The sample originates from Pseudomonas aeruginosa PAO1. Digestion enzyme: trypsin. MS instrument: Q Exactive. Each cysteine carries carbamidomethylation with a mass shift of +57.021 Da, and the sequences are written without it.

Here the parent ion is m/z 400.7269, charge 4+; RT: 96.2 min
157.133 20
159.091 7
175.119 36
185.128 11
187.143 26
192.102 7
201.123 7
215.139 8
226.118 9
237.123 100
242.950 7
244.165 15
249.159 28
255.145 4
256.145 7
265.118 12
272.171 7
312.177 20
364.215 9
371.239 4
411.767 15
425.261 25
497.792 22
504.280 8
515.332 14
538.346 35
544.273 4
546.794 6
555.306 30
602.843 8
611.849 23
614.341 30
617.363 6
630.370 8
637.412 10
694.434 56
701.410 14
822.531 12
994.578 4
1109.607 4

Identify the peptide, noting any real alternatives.
1. ITYIDGDKGVLLHR - 99%

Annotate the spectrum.
y(1): 175.119
y(2): 312.177
y(3): 425.261
y(4): 538.346
y(5): 637.412
y(6): 694.434
y(7): 822.531
y(7) 2+: 411.767
y(9): 994.578
y(9) 2+: 497.792
y(10): 1109.607
y(10) 2+: 555.306
y(11) 2+: 611.849
b(2): 215.139
y(10)-NH3 2+: 546.794
y(11)-H2O 2+: 602.843
a(2): 187.143
internal TY-CO: 237.123
internal TY: 265.118

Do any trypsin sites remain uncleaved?
It contains 1, located after K8.

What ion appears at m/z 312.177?
mz=312.177; ion=y(2); description=the last 2 residues (HR), charge 1+

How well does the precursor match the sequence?
Against the calculated m/z of 400.7268, the error is +0.3 ppm.